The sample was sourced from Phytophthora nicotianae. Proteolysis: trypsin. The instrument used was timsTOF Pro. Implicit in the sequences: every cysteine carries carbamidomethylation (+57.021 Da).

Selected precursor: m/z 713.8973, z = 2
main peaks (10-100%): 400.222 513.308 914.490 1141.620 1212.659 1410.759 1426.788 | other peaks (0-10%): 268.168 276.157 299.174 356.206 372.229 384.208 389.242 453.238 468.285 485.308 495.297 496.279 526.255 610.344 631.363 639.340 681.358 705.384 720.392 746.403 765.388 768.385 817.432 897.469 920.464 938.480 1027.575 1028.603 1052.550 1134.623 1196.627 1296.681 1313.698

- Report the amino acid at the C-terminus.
  Lysine (K)

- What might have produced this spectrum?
  ITANLPADEIIEK (0.99)

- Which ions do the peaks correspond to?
  268.168 → b3-H2O
276.157 → y2
299.174 → internal ANL
372.229 → a4
389.242 → y3
400.222 → b4
485.308 → y4-NH3
495.297 → b5-H2O
496.279 → b5-NH3
513.308 → b5
526.255 → internal PADEI
631.363 → y5
639.340 → internal PADEII
705.384 → precursor-NH3^2
746.403 → y6
817.432 → y7
897.469 → y8-NH3
914.490 → y8
1027.575 → y9
1134.623 → b11-NH3
1141.620 → y10
1212.659 → y11
1296.681 → y12-NH3
1313.698 → y12
1426.788 → precursor

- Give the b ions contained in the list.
  b4 and b5.

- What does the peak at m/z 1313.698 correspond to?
  The identity of the m/z 1313.698 peak is y12: the last 12 residues (TANLPADEIIEK), charge 1+.

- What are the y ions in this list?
  y2, y3, y5, y6, y7, y8, y9, y10, y11 and y12.